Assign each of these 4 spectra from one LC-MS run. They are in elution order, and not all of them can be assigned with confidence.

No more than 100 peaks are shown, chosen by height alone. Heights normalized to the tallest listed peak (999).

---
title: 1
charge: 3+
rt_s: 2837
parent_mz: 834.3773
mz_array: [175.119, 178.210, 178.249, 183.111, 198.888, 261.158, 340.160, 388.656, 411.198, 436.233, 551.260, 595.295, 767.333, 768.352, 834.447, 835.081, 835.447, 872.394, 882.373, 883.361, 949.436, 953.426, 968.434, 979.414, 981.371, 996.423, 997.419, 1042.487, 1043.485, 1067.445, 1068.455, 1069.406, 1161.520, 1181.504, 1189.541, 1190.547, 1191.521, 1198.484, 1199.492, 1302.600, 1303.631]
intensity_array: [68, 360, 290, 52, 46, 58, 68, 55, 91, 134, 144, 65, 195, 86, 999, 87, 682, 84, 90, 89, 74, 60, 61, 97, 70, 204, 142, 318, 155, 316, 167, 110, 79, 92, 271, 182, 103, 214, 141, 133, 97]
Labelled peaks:
175.119 → y1
436.233 → y3
551.260 → y4
767.333 → y6
882.373 → y7
953.426 → b9-18
1042.487 → b10
1043.485 → b10 13C
1067.445 → y9
1068.455 → y9 13C
1189.541 → b11
1190.547 → b11 13C
1198.484 → y10
1199.492 → y10 13C
Candidate sequences: {"EGGVDRQ(deam)EVAFLMANDTDDFNR selected as M+1": "90%"}
Mods: deamidation on Q7; Source protein: Uncharacterized protein (I4F81_002967, A0ACC3BR16); Residues whose order the peaks leave open: E1-A10, A14-N15, T17-D18, F20-N21

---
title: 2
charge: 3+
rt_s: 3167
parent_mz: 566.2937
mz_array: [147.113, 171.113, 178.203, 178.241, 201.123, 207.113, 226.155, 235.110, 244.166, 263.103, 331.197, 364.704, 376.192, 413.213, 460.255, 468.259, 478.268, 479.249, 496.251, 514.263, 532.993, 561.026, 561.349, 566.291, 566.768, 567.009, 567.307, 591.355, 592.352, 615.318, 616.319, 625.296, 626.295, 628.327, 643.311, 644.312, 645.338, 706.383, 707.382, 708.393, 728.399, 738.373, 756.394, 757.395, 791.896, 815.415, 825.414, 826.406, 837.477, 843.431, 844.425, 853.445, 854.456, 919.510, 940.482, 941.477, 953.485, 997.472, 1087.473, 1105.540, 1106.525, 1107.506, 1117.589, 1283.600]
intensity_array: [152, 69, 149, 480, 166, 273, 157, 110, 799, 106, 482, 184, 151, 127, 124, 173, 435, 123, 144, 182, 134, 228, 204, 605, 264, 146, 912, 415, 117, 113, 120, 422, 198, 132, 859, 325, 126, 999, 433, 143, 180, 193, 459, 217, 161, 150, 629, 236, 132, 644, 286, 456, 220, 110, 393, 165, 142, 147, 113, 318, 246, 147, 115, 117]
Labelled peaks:
147.113 → y1
201.123 → LS internal
207.113 → SF-28 internal
226.155 → y2-18
235.110 → SF internal
244.166 → y2
263.103 → FD internal
331.197 → y3
413.213 → b7-18(2+)
460.255 → y4-18
478.268 → y4
496.251 → b4-18
514.263 → b4
591.355 → y5
625.296 → b5-18
626.295 → b5-18 13C
643.311 → b5
644.312 → b5 13C
706.383 → y6
707.382 → y6 13C
728.399 → a6
738.373 → b6-18
756.394 → b6
757.395 → b6 13C
825.414 → b7-18
826.406 → b7-17
843.431 → b7
853.445 → y7
854.456 → y7 13C
940.482 → y8
941.477 → y8 13C
1105.540 → b9
Candidate sequences: {"ELRDELSFDIFSPK selected as M+1": "99%"}
Mods: none; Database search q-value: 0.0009; Source protein: Uncharacterized protein (I4F81_009634, A0ACC3CBH3); Residues whose order the peaks leave open: E1-D4

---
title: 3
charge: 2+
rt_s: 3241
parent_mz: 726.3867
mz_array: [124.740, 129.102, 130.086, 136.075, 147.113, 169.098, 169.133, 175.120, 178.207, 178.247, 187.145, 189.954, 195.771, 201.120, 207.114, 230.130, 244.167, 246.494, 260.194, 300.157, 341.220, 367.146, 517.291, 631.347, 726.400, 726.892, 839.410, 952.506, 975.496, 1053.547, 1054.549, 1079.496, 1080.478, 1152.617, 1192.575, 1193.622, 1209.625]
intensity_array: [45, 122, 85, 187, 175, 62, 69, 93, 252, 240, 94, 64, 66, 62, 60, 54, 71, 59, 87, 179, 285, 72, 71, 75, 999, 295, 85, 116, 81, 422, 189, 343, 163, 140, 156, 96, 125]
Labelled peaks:
129.102 → y1-18
130.086 → y1-17
147.113 → y1
260.194 → y2
300.157 → b3
839.410 → y7
952.506 → y8
1053.547 → y9
1054.549 → y9 13C
1079.496 → b10
1152.617 → y10
1192.575 → b11
Candidate sequences: {"ADLVTIEAEDILK, carrying a sodium ion in place of a proton (+21.982 Da) at an undetermined site": "90%"}

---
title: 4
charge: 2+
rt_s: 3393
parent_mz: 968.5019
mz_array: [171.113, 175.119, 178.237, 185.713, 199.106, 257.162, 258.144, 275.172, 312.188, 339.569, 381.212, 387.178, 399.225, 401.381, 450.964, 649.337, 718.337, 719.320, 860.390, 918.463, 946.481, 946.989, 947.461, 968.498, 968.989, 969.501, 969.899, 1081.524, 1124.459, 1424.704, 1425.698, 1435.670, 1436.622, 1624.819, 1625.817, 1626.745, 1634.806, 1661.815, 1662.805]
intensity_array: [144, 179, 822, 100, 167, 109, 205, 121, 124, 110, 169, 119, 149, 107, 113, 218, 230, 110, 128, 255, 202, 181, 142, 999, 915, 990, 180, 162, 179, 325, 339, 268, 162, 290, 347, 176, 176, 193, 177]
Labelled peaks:
171.113 → a2
199.106 → b2
257.162 → y2-18
258.144 → y2-17
275.172 → y2
312.188 → b3
381.212 → b4-18
399.225 → b4
968.498 → precursor(2+)
1424.704 → y12
1425.698 → y12 13C
1435.670 → b13
1624.819 → y14
1625.817 → y14 13C
1661.815 → b15
1662.805 → b15 13C
Candidate sequences: {"TPISIDEVESVENILQK with a sodium ion in place of a proton (+21.982 Da); the site is not settled": "40%"}

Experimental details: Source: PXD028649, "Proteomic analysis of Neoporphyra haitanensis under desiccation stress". The origin of the sample is Pyropia haitanensis. Experimental condition: material: thalli; treatment: hydrated (control). Proteins were digested with trypsin. MS/MS on Orbitrap Fusion Lumos, fragmentation by HCD.